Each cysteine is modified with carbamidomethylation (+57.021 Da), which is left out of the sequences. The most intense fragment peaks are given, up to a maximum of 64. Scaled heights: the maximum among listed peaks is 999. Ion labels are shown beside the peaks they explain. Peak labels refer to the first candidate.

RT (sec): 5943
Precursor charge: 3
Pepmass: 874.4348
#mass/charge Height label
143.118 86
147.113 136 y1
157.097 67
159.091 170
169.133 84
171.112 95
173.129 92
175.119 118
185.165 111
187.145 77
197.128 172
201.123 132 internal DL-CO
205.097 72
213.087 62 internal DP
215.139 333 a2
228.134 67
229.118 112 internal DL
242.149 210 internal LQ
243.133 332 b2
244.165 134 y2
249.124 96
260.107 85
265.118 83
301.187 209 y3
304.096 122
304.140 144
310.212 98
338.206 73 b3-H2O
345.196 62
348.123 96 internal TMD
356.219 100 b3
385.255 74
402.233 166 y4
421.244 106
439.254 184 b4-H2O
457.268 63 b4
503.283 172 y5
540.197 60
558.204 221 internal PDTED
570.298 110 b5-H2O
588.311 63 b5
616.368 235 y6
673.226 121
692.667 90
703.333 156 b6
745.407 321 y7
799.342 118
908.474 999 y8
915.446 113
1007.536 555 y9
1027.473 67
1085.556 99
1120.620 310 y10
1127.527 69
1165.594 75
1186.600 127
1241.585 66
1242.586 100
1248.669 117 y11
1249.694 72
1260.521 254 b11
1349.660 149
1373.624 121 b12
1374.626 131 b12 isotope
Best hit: ELLTMDPDTEDLQLVYEITTGPK, firm
PTMs: none
Chemical formula: C115H185N25O42S
Theoretical neutral mass: 2620.2830 Da
Mass error: -0.2 ppm
Backbone bonds with an ion: 17 of 22
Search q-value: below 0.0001
Source protein: Fraser extracellular matrix complex subunit 1 (FRAS1, F1N740)
Location: 2464-2486
Organism: Bos taurus
Measured neutral mass: 2620.283 Da
Residues whose order the peaks leave open: E1-L2, P7-D11

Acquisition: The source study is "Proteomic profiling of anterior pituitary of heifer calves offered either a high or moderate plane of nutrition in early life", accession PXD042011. The sample under study is from Bos taurus. Sample details: material: anterior pituitary; time: 21 weeks of age. The digest was prepared with trypsin. Mass spectrometer: Q Exactive HF. Fragmentation method: HCD.